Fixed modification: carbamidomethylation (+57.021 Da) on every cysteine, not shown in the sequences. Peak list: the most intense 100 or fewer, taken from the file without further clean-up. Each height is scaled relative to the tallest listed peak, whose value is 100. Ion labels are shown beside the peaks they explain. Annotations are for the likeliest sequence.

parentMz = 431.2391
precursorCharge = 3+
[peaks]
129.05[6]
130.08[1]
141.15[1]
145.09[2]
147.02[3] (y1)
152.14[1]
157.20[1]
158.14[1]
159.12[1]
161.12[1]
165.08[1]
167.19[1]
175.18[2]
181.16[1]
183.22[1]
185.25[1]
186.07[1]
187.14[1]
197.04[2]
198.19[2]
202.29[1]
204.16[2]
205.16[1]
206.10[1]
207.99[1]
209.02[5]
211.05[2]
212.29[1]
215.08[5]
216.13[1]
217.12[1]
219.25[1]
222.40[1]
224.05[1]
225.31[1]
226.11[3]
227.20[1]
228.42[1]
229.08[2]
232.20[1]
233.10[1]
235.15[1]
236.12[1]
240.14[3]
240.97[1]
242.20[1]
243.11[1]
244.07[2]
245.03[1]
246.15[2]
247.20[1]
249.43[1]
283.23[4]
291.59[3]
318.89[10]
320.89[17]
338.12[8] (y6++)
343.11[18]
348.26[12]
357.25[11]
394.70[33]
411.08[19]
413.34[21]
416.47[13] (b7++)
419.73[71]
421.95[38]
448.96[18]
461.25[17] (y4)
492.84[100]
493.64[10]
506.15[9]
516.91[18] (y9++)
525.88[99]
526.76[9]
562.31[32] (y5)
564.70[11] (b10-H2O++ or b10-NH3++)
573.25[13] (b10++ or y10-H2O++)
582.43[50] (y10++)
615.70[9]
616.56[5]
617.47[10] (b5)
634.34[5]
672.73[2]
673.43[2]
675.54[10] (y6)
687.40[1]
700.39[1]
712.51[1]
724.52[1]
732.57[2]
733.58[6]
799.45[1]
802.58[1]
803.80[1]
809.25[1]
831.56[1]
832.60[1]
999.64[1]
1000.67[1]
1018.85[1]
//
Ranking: {"KMNDKLTSVQK": "98%"}
Formula: C54H98N16O18S; Precursor mass error: -0.9 ppm; Intensity explained: 23%; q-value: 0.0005; Protein: Uncharacterized protein (NWMN_1450, A0A0H3K8C7); Protein's organism: Staphylococcus aureus; Measured neutral mass: 1290.695 Da; Order not fixed by the main ion series: N3-K5, S8-Q10

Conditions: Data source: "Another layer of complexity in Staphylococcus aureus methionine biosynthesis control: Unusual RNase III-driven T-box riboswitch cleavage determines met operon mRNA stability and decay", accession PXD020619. The sample was taken from Staphylococcus aureus subsp. aureus str. Newman. Peptides were generated by digestion with trypsin. MS2 resolution: low (0.5 m/z tolerance).